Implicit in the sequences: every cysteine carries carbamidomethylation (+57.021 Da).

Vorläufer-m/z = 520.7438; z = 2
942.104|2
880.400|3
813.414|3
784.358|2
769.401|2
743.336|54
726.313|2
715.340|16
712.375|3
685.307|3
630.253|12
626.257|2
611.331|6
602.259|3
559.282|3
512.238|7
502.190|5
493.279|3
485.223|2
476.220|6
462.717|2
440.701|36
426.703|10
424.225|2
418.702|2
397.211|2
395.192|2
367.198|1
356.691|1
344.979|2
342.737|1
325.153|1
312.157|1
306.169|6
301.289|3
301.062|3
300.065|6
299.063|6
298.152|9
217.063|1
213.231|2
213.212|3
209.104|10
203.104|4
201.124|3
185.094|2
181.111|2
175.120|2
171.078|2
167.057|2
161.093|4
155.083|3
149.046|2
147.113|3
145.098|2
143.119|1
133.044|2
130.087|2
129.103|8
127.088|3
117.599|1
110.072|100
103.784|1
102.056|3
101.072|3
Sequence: RDDDGALHAA
Conf.: 0.95
Modified residues: none; Molecular formula: C41H65N15O17; Bonds covered: 5 of 9; Protein: Extracellular superoxide dismutase [Cu-Zn] (SOD3, P08294); Precursor neutral mass: 1039.473 Da; Residues whose order the peaks leave open: R1-D4, G5-A6
Fragment ions:
Imm-H 110.072
b7 743.336
b8^2+ 440.701
a7 715.340
b6 630.253
HA internal 209.104
y3 298.152
p-NH3^2+ 512.238
b9^2+ 476.220
b4 502.190
y2 161.093
a6 602.259
b8 880.400
b7-NH3 726.313
HA-CO internal 181.111

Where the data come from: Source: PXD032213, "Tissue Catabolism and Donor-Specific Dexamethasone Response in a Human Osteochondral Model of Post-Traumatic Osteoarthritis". The specimen is from Homo sapiens. Sample conditions: material: explant culture medium; clinical group: normal (Collins grade 0-1); treatment: no treatment; time: pooled medium days 3-21; medium: low-glucose phenol red-free DMEM. The proteins were cleaved with trypsin. Mass spectrometer: Q Exactive HF-X. Fragmentation method: HCD.